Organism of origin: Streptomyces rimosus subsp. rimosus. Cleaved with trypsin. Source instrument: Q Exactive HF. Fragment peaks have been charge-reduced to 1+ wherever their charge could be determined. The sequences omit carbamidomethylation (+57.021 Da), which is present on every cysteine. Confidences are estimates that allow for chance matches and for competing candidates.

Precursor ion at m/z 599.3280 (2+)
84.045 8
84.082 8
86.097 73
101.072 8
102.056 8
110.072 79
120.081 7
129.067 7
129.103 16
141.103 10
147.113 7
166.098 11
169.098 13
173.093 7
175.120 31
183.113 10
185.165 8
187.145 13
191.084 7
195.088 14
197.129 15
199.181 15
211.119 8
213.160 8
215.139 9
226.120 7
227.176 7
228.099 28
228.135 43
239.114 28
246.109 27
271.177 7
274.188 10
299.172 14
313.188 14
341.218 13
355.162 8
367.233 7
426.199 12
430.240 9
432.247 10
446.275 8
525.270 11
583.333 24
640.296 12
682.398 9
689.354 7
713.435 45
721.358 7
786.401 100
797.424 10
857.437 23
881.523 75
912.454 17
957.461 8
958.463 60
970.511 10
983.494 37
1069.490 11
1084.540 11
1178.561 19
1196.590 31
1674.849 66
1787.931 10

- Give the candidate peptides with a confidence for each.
  GAVLAPGAEAVDK
P(correct): 99%

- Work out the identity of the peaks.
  {"y1": 147.113, "y4": 432.247, "y7": 689.354, "y8": 786.401, "y9": 857.437, "b2": 129.067, "b3": 228.135, "b4": 341.218, "y1-H2O": 129.103, "a2": 101.072, "internal-APG": 226.120, "internal-PGAE": 355.162, "internal-PGAEA": 426.199, "internal-PGAEAV": 525.270, "imm E-H2O": 84.045, "imm K-NH3": 84.082, "imm L/I": 86.097, "imm E": 102.056}

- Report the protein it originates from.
  Probable cytosol aminopeptidase (pepA, A0ABY3Z7W7), residues 29 to 41.